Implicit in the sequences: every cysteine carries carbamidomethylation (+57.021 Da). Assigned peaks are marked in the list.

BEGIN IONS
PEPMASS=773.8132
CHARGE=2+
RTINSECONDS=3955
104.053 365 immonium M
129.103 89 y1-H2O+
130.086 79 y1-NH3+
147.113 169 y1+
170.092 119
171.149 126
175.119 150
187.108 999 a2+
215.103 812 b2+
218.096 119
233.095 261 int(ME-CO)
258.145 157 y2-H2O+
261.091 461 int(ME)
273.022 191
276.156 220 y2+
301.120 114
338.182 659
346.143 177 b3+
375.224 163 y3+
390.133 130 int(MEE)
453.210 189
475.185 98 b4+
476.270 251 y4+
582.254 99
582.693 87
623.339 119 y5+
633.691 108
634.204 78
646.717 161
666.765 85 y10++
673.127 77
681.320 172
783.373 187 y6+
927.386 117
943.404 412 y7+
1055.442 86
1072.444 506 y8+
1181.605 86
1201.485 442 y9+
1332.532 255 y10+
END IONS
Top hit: DVMEECCFTVEK (confidence 99%)
Modifications: only the fixed ones
Calculated mass: 1545.6150 Da
Mass error: -2.0 ppm
Share of listed intensity explained: 70%
Bonds covered: 10 of 11
Measured neutral mass: 1545.612 Da
Stretches of unproven order: D1-V2

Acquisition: The origin of the sample is Arabidopsis thaliana. The sample: strain: Columbia-0; genotype: wild type. Digestion of the proteins employed trypsin. The measurements used Q Exactive HF as the mass spectrometer and HCD for fragmentation.